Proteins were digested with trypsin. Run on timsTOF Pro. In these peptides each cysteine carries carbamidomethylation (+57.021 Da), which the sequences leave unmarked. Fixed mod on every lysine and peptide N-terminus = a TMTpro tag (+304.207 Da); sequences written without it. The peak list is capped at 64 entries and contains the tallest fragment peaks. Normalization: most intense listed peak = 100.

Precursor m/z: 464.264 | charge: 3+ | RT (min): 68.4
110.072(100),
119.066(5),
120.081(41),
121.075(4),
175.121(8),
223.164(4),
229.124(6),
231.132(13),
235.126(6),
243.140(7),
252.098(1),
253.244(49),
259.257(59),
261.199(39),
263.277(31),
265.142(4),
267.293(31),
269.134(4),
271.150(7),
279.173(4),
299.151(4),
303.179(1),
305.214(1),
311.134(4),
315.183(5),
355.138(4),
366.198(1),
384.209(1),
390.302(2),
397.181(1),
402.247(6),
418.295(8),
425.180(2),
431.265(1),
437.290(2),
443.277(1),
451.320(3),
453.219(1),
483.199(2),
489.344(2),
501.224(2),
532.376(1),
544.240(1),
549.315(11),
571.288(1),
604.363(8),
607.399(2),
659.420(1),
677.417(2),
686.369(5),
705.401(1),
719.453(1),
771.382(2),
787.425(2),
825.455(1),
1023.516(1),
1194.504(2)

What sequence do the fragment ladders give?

The precursor, m/z 464.264 with charge state 3+, has neutral mass 1389.770 Da.

y fragments, read from the C-terminus, starting with one water and one proton (19.018):
y1 175.121: +156.103 = R
y2 303.179: +128.058 = Q
y3 402.247: +99.068 = V
y4 549.315: +147.068 = F
y5 686.369: +137.054 = H
y6 787.425: +101.056 = T
From the last y ion to the whole peptide (MH+): 603.35 = a gap that fits L/I + W, after taking off the terminal +304.21 (order open)

b ladder as read from the N-terminus, with a proton (1.007) as the base:
b1 418.295: +417.288 = L/I with the terminal +304.21
b2 489.344: +71.049 = A
b3 604.363: +115.019 = D
b4 705.401: +101.038 = T

Answer: the peptide is LADTHFVQR, with calculated mass 1389.769 Da. The steps do not tell L from I, so the letters chosen there are not shown by the ladders.

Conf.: very high, 99%
Peak annotations:
- Imm-H, 110.072
- Imm-F, 120.081
- y4, 549.315
- b3, 604.363
- b1, 418.295
- y1, 175.121
- y3, 402.247
- y5, 686.369
- internal ADTH, 425.180
- y6, 787.425
- a1, 390.302
- a4, 677.417
- b2, 489.344
- b4, 705.401
- y2, 303.179
- tag ion, 305.214